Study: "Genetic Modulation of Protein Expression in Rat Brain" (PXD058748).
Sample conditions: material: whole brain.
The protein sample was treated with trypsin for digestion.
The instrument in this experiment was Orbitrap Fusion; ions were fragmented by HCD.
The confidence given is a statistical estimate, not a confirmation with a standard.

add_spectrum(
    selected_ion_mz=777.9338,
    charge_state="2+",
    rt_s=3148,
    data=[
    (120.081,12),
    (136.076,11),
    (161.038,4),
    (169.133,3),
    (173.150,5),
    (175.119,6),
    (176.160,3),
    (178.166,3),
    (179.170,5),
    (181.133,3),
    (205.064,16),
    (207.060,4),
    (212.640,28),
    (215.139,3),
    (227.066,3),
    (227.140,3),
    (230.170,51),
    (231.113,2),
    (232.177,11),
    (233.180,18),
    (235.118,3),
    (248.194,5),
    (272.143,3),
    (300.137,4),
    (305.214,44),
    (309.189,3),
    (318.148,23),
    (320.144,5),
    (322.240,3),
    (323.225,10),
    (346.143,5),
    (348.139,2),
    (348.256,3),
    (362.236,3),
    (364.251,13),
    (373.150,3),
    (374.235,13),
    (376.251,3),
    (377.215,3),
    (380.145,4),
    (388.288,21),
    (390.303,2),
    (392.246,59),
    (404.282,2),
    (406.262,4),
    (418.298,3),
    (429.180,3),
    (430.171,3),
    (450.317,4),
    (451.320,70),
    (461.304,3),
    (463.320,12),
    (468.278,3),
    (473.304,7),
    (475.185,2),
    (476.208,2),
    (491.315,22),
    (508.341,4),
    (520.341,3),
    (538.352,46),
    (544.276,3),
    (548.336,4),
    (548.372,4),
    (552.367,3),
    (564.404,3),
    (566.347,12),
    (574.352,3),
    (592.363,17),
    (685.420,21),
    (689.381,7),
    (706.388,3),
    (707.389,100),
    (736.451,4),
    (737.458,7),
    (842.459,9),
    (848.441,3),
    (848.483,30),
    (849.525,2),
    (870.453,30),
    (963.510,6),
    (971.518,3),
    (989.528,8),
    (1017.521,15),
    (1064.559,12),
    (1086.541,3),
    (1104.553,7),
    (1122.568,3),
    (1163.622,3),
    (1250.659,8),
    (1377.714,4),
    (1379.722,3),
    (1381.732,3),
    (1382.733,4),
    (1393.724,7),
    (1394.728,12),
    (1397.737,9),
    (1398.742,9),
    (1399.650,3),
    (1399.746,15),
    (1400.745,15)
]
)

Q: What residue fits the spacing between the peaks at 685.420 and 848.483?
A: The observed gap, 163.063, agrees with the residue mass of tyrosine (Y), 163.063.

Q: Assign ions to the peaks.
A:
m/z 451.320: y1 +K[+304.2071]
m/z 538.352: y2 +S
m/z 685.420: y3 +F
m/z 848.483: y4 +Y
m/z 963.510: y5 +D
m/z 1064.559: y6 +T
m/z 1163.622: y7 +V
m/z 392.246: b1 +[+304.2071]-S
m/z 491.315: b2 +V
m/z 592.363: b3 +T
m/z 707.389: b4 +D
m/z 870.453: b5 +Y
m/z 1017.521: b6 +F
m/z 1104.553: b7 +S
m/z 520.341: y2-H2O
m/z 473.304: b2-H2O
m/z 574.352: b3-H2O
m/z 689.381: b4-H2O
m/z 1086.541: b7-H2O
m/z 364.251: a1
m/z 463.320: a2
m/z 842.459: a5
m/z 989.528: a6
m/z 380.145: internal TDY
m/z 120.081: imm F
m/z 136.076: imm Y
m/z 305.214: intact tag

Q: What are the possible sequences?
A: [+304.2071]-SVTDYFSK[+304.2071], secure

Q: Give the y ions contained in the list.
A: y1, y2, y3, y4, y5, y6 and y7.

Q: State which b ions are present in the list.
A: b1, b2, b3, b4, b5, b6 and b7.

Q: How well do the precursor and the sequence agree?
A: Computed m/z 777.9366, giving -3.6 ppm error.

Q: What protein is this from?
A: FERM and PDZ domain-containing protein 4 (Frmpd4, A0A8I6ALA6), residues 1004 to 1011.